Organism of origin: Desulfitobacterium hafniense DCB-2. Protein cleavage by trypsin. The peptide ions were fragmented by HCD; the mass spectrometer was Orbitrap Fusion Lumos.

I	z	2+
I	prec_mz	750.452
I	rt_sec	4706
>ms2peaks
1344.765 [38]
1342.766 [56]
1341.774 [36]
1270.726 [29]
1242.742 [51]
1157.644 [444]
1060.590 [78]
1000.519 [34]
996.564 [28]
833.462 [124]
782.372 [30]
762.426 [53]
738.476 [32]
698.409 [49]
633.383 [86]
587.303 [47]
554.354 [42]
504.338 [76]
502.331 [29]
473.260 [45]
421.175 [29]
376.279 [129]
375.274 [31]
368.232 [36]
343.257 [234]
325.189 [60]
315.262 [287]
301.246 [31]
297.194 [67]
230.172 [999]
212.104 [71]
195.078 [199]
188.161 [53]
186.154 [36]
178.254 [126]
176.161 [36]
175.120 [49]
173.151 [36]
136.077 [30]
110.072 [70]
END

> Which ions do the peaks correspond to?
y1 +K(+229.16) = 376.279 | y2 +Q = 504.338 | y3 +E = 633.383 | y4 +E = 762.426 | y5 +A = 833.462 | y8 +GGI = 1060.590 | y9 +P = 1157.644 | b1 +(+229.16)-L = 343.257 | b4 +PGG = 554.354 | b6 +IA = 738.476 | b8 +EE = 996.564 | a1 = 315.262 | internal PGG = 212.104 | internal PGGI = 325.189 | cleaved tag = 230.172

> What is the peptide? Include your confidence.
* (+229.16)-LPGGIAEEQK(+229.16) | confident, 99%

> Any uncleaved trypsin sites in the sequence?
Missed cleavages: none.

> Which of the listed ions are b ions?
b1, b4, b6 and b8.